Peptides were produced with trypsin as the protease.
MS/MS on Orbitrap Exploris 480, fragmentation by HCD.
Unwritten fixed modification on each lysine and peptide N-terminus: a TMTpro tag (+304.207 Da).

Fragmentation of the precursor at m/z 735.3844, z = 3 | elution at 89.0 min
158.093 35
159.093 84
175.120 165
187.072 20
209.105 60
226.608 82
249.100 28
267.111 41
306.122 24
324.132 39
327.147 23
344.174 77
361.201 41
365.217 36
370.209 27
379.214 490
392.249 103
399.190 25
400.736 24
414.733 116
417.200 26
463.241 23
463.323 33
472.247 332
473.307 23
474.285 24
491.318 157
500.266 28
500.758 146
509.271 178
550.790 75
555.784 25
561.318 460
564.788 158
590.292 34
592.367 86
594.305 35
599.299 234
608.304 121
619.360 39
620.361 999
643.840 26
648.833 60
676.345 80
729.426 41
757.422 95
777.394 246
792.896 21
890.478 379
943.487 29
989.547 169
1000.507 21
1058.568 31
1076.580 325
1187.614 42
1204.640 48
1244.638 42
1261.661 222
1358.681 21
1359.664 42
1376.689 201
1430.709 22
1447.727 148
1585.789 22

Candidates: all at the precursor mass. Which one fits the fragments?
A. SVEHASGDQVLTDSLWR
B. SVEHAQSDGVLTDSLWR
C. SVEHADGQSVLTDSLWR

SVEHADGQSVLTDSLWR, candidate C. Tally of matched b and y ions: 18 for A, 18 for B and 26 for C.

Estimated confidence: firm, 99%
Assignments: 620.36 (b3), 379.21 (b4^2), 561.32 (y4), 890.48 (y7), 472.25 (b6^2), 1076.58 (y9), 777.39 (y6), 599.30 (b9-H2O^2), 1261.66 (y11), 1376.69 (y12), 989.55 (y8), 175.12 (y1), 564.79 (b8^2), 491.32 (b2), 1447.73 (y13), 500.76 (b7^2), 608.30 (b9^2), 414.73 (b5^2), 392.25 (b1), 757.42 (b4), 592.37 (a3), 159.09 (W immonium), 676.35 (y5), 344.17 (y2-NH3), 209.11 (int. HA), 648.83 (b10-H2O^2), 1204.64 (y10), 1187.61 (y10-NH3), 1359.66 (y12-NH3), 1244.64 (y11-NH3), 729.43 (a4), 361.20 (y2), 267.11 (int. EH), 324.13 (int. HAD), 594.31 (y10-NH3^2), 158.09 (y1-NH3), 463.32 (a2), 1058.57 (y9-H2O), 943.49 (b6), 249.10 (int. EH-H2O), 370.21 (b4-H2O^2), 417.20 (int. LTDS), 555.78 (b8-H2O^2), 474.29 (y3), 463.24 (b6-H2O^2), 473.31 (b2-H2O), 1430.71 (y13-NH3), 1000.51 (b7), 1358.68 (y12-H2O), 792.90 (y14^2), 187.07 (int. AD)